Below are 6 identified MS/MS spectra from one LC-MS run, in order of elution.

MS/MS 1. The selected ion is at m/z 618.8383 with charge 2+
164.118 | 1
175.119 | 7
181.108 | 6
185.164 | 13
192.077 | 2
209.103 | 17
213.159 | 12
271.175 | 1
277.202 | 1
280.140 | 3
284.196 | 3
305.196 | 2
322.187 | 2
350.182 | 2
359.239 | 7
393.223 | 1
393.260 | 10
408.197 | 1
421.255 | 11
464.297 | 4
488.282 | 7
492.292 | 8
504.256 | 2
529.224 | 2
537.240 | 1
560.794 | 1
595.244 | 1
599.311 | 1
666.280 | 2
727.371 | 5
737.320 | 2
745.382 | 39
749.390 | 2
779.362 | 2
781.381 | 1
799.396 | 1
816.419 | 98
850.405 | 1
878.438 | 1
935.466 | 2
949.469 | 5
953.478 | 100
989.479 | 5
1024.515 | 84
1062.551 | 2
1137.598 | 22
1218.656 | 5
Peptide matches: {"VLAHAQEEAIR": "very high"}
Elemental formula: C53H89N17O17
Monoisotopic mass: 1235.6622 Da
Intensity explained: 94%
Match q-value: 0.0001
Source protein: ATP-dependent Clp protease ATP-binding subunit ClpC (clpC, Q99W78)
What each peak is:
| m/z | ion |
|---|---|
| 175.119 | y1+ |
| 181.108 | AH-CO internal |
| 185.164 | a2+ |
| 209.103 | AH internal |
| 213.159 | b2+ |
| 271.175 | y2-NH3+ |
| 280.140 | AHA internal |
| 284.196 | b3+ |
| 322.187 | LAH internal |
| 359.239 | y3+ |
| 393.223 | LAHA internal |
| 393.260 | a4+ |
| 408.197 | AHAQ internal |
| 421.255 | b4+ |
| 464.297 | a5+ |
| 488.282 | y4+ |
| 492.292 | b5+ |
| 560.794 | y10-NH3++ |
| 599.311 | y5-H2O+ |
| 727.371 | y6-H2O+ |
| 745.382 | y6+ |
| 749.390 | b7+ |
| 799.396 | y7-NH3+ |
| 816.419 | y7+ |
| 878.438 | b8+ |
| 935.466 | y8-H2O+ |
| 949.469 | b9+ |
| 953.478 | y8+ |
| 1024.515 | y9+ |
| 1062.551 | b10+ |
| 1137.598 | y10+ |

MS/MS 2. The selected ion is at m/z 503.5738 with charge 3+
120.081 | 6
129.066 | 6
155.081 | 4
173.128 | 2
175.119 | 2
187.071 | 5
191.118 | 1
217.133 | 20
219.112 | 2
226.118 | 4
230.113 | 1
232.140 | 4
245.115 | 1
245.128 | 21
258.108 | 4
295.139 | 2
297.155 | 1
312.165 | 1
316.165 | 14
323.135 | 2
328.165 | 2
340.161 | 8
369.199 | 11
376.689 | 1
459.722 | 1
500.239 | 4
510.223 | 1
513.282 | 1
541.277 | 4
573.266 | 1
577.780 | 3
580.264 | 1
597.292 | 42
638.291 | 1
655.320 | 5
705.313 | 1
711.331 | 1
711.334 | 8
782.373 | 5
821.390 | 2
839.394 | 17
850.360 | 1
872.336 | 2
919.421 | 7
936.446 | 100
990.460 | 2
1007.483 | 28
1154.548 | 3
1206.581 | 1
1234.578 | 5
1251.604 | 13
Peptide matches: {"AGEPFAPGANPMHGR": "very high"}
Elemental formula: C65H97N21O19S
Monoisotopic mass: 1507.6990 Da
Intensity explained: 92%
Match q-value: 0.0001
Source protein: Formate acetyltransferase (pflB, Q99WZ7)
What each peak is:
| m/z | ion |
|---|---|
| 120.081 | imm(F) |
| 129.066 | b2+ |
| 155.081 | PG internal |
| 175.119 | y1+ |
| 187.071 | GE internal |
| 191.118 | FA-CO internal |
| 217.133 | PF-CO internal |
| 219.112 | FA internal |
| 226.118 | APG internal |
| 230.113 | a3+ |
| 232.140 | y2+ |
| 245.128 | PF internal |
| 258.108 | b3+ |
| 297.155 | APGA internal |
| 316.165 | PFA internal |
| 340.161 | PGAN internal |
| 369.199 | y3+ |
| 500.239 | y4+ |
| 541.277 | PFAPGA internal |
| 573.266 | b6+ |
| 577.780 | y11++ |
| 580.264 | y5-NH3+ |
| 597.292 | y5+ |
| 711.334 | y6+ |
| 782.373 | y7+ |
| 839.394 | y8+ |
| 919.421 | y9-NH3+ |
| 936.446 | y9+ |
| 990.460 | y10-NH3+ |
| 1007.483 | y10+ |
| 1154.548 | y11+ |
| 1234.578 | y12-NH3+ |
| 1251.604 | y12+ |

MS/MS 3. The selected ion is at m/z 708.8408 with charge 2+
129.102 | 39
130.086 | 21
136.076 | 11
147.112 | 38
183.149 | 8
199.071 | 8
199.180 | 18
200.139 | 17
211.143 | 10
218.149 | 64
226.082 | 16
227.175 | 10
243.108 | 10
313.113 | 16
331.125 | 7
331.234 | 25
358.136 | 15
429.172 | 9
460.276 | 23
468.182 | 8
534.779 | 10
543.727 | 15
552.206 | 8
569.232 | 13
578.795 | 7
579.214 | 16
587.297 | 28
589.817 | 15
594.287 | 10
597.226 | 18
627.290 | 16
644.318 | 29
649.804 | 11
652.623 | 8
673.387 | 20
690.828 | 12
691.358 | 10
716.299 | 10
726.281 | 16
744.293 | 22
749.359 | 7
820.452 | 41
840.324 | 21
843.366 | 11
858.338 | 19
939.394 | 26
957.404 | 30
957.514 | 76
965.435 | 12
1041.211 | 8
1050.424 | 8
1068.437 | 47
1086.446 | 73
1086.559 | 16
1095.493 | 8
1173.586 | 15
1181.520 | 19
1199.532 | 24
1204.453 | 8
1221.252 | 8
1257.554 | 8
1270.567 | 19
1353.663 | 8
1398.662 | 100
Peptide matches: {"ENSEHFNVEIAK": "very high"}
Elemental formula: C61H93N17O22
Monoisotopic mass: 1415.6681 Da
Intensity explained: 70%
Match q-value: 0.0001
Source protein: DNA-directed RNA polymerase subunit epsilon (rpoY, Q931U1)
What each peak is:
| m/z | ion |
|---|---|
| 129.102 | y1-H2O+ |
| 130.086 | y1-NH3+ |
| 147.112 | y1+ |
| 200.139 | y2-H2O+ |
| 218.149 | y2+ |
| 226.082 | b2-H2O+ |
| 313.113 | b3-H2O+ |
| 331.125 | b3+ |
| 331.234 | y3+ |
| 460.276 | y4+ |
| 468.182 | NSEH internal |
| 534.779 | y9-H2O++ |
| 543.727 | b9++ |
| 569.232 | a5+ |
| 579.214 | b5-H2O+ |
| 587.297 | y10++ |
| 597.226 | b5+ |
| 644.318 | y11++ |
| 673.387 | y6+ |
| 716.299 | a6+ |
| 726.281 | b6-H2O+ |
| 744.293 | b6+ |
| 820.452 | y7+ |
| 840.324 | b7-H2O+ |
| 858.338 | b7+ |
| 939.394 | b8-H2O+ |
| 957.404 | b8+ |
| 957.514 | y8+ |
| 1068.437 | b9-H2O+ |
| 1086.446 | b9+ |
| 1086.559 | y9+ |
| 1173.586 | y10+ |
| 1181.520 | b10-H2O+ |
| 1199.532 | b10+ |
| 1270.567 | b11+ |

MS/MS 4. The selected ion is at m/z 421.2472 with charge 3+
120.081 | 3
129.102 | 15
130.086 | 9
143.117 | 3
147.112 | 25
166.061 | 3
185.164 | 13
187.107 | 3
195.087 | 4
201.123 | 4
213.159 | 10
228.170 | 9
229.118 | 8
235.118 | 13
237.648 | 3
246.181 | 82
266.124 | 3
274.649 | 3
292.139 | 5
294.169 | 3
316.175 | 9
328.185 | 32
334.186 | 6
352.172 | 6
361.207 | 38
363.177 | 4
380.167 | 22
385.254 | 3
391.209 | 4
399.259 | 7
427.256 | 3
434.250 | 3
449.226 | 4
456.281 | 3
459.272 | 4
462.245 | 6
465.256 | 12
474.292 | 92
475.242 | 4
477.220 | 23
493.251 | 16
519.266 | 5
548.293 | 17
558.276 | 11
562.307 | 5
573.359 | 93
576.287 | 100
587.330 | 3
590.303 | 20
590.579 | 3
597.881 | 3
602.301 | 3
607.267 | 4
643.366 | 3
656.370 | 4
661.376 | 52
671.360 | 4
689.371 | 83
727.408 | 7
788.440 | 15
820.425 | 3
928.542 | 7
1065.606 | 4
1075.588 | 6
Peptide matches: {"VPHGAGGIVLDVK": "very high"}
Elemental formula: C57H96N16O16
Monoisotopic mass: 1260.7190 Da
Intensity explained: 84%
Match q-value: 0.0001
Source protein: DNA-directed RNA polymerase subunit beta (rpoB, Q932F8)
What each peak is:
| m/z | ion |
|---|---|
| 129.102 | y1-H2O+ |
| 130.086 | y1-NH3+ |
| 147.112 | y1+ |
| 185.164 | IV-CO internal |
| 195.087 | HG internal |
| 201.123 | LD-CO internal |
| 213.159 | IV internal |
| 228.170 | y2-H2O+ |
| 229.118 | LD internal |
| 235.118 | PH internal |
| 237.648 | y4++ |
| 246.181 | y2+ |
| 266.124 | HGA internal |
| 292.139 | PHG internal |
| 316.175 | b3-H2O+ |
| 328.185 | VLD internal |
| 334.186 | b3+ |
| 361.207 | y3+ |
| 363.177 | PHGA internal |
| 391.209 | b4+ |
| 427.256 | y9-H2O++ |
| 434.250 | a5+ |
| 456.281 | y4-H2O+ |
| 462.245 | b5+ |
| 474.292 | y4+ |
| 477.220 | PHGAGG internal |
| 519.266 | b6+ |
| 548.293 | a7+ |
| 558.276 | b7-H2O+ |
| 573.359 | y5+ |
| 576.287 | b7+ |
| 661.376 | a8+ |
| 671.360 | b8-H2O+ |
| 689.371 | b8+ |
| 788.440 | b9+ |
| 928.542 | y10+ |
| 1065.606 | y11+ |

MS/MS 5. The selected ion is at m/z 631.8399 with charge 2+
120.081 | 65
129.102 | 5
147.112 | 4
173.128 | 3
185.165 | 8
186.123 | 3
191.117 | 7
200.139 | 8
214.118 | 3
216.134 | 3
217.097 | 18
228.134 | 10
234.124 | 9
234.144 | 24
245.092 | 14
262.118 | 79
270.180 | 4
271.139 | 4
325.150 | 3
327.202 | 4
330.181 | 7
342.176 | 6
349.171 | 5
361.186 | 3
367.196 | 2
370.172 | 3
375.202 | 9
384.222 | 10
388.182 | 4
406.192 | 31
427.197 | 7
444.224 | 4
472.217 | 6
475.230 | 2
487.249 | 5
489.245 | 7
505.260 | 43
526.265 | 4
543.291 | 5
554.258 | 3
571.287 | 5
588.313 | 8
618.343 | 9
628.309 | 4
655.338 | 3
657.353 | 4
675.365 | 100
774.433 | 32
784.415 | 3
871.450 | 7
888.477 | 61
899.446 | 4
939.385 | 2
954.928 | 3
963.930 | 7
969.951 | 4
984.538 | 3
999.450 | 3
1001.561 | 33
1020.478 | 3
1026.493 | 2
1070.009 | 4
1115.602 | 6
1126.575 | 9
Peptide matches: {"FNINVGIVGDSK": "very high"}
Elemental formula: C56H91N15O18
Monoisotopic mass: 1261.6667 Da
Intensity explained: 84%
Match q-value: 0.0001
What each peak is:
| m/z | ion |
|---|---|
| 120.081 | imm(F) |
| 129.102 | y1-H2O+ |
| 147.112 | y1+ |
| 186.123 | NV-CO internal |
| 200.139 | NI-CO internal |
| 214.118 | NV internal |
| 216.134 | y2-H2O+ |
| 228.134 | NI internal |
| 234.124 | a2+ |
| 234.144 | y2+ |
| 245.092 | b2-NH3+ |
| 262.118 | b2+ |
| 270.180 | VGI internal |
| 271.139 | NVG internal |
| 327.202 | INV internal |
| 342.176 | NIN internal |
| 349.171 | y3+ |
| 375.202 | b3+ |
| 384.222 | INVG internal |
| 388.182 | y4-H2O+ |
| 406.192 | y4+ |
| 472.217 | b4-NH3+ |
| 487.249 | y5-H2O+ |
| 489.245 | b4+ |
| 505.260 | y5+ |
| 571.287 | b5-NH3+ |
| 588.313 | b5+ |
| 618.343 | y6+ |
| 628.309 | b6-NH3+ |
| 657.353 | y7-H2O+ |
| 675.365 | y7+ |
| 774.433 | y8+ |
| 871.450 | y9-NH3+ |
| 888.477 | y9+ |
| 984.538 | y10-NH3+ |
| 1001.561 | y10+ |
| 1115.602 | y11+ |

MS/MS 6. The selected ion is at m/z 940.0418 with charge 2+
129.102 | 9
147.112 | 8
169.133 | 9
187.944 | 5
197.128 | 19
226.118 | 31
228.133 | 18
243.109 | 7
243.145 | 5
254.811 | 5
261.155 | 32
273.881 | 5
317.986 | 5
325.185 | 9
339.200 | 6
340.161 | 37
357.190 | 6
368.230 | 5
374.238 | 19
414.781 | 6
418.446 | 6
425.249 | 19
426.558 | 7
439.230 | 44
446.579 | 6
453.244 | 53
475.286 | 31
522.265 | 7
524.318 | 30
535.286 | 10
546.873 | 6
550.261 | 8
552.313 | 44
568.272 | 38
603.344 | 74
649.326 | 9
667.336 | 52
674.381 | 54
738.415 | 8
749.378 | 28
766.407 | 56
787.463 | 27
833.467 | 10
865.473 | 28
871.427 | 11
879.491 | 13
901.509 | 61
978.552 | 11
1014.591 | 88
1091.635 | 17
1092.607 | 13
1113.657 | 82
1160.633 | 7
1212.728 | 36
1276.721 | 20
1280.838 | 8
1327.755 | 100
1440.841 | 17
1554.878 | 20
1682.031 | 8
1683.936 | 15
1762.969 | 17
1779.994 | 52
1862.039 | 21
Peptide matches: {"VPQNIDVVINLAGATLNK": "high"}
Elemental formula: C83H143N23O26
Monoisotopic mass: 1878.0575 Da
Intensity explained: 87%
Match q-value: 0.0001
Source protein: Epimerase family protein SAV0769 (SAV0769, Q99VK8)
What each peak is:
| m/z | ion |
|---|---|
| 129.102 | y1-H2O+ |
| 147.112 | y1+ |
| 169.133 | a2+ |
| 197.128 | b2+ |
| 226.118 | PQ internal |
| 228.133 | NI internal |
| 243.109 | QN internal |
| 243.145 | y2-H2O+ |
| 261.155 | y2+ |
| 325.185 | b3+ |
| 340.161 | PQN internal |
| 374.238 | y3+ |
| 439.230 | b4+ |
| 453.244 | PQNI internal |
| 475.286 | y4+ |
| 524.318 | a5+ |
| 535.286 | b5-NH3+ |
| 552.313 | b5+ |
| 568.272 | PQNID internal |
| 603.344 | y6+ |
| 649.326 | b6-H2O+ |
| 667.336 | b6+ |
| 674.381 | y7+ |
| 738.415 | a7+ |
| 749.378 | b7-NH3+ |
| 766.407 | b7+ |
| 787.463 | y8+ |
| 833.467 | y16-NH3++ |
| 865.473 | b8+ |
| 901.509 | y9+ |
| 978.552 | b9+ |
| 1014.591 | y10+ |
| 1092.607 | b10+ |
| 1113.657 | y11+ |
| 1212.728 | y12+ |
| 1276.721 | b12+ |
| 1327.755 | y13+ |
| 1440.841 | y14+ |
| 1554.878 | y15+ |
| 1762.969 | y17-NH3+ |
| 1779.994 | y17+ |

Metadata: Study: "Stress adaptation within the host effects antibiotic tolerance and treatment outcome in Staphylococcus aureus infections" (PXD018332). This sample is of Staphylococcus aureus origin. The study asks how host-mediated stress (acidic pH, neutrophils, murine abscesses) and antibiotic treatment promote antibiotic-tolerant persisters in Staphylococcus aureus. Proteomics of insoluble protein fractions was used to link protein aggregation with dormancy and regrowth. The proteins underwent trypsin digestion. These spectra were measured on Q Exactive.